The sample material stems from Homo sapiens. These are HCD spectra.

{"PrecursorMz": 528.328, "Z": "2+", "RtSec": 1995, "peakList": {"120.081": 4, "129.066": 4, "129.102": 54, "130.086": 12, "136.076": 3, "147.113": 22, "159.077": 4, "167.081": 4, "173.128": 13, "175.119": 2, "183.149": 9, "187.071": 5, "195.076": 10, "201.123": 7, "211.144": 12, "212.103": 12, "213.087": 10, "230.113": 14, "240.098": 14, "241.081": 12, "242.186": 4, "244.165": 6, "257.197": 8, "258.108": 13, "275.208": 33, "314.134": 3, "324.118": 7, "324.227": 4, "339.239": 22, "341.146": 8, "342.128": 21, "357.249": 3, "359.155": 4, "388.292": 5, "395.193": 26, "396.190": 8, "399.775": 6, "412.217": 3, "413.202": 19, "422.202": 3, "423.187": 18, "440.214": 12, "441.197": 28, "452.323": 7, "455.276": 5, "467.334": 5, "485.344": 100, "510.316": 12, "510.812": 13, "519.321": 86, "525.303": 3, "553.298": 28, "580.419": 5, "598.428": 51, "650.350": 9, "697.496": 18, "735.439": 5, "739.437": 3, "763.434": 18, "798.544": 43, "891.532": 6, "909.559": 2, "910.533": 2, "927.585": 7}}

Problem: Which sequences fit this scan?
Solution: QETVLPIKK
Confidence: 0.99

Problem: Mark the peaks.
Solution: [(485.344, "y4+"), (519.321, "precursor-H2O++"), (129.102, "y1-H2O+"), (598.428, "y5+"), (798.544, "y7+"), (275.208, "y2+"), (441.197, "b4-NH3+"), (553.298, "b5-H2O+"), (339.239, "int PIK"), (147.113, "y1+"), (342.128, "b3-NH3+"), (763.434, "b7-H2O+"), (697.496, "y6+"), (230.113, "a2+"), (240.098, "b2-H2O+"), (258.108, "b2+"), (173.128, "int TV-CO"), (440.214, "b4-H2O+"), (241.081, "b2-NH3+"), (211.144, "int LP"), (130.086, "y1-NH3+"), (183.149, "int LP-CO"), (650.350, "b6-H2O+"), (257.197, "y2-H2O+"), (341.146, "b3-H2O+"), (201.123, "int TV"), (452.323, "int LPIK"), (927.585, "y8+"), (891.532, "b8-H2O+"), (399.775, "y7++"), (467.334, "y4-H2O+"), (455.276, "b8++"), (388.292, "y3+"), (324.227, "int LPI"), (359.155, "b3+"), (242.186, "int IK")]

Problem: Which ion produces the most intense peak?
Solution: m/z 485.344 = y4+; the last 4 residues (PIKK), charge 1+.

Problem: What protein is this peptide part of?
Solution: Methyl-CpG-binding protein 2 (MECP2, P51608), residues 297 to 305.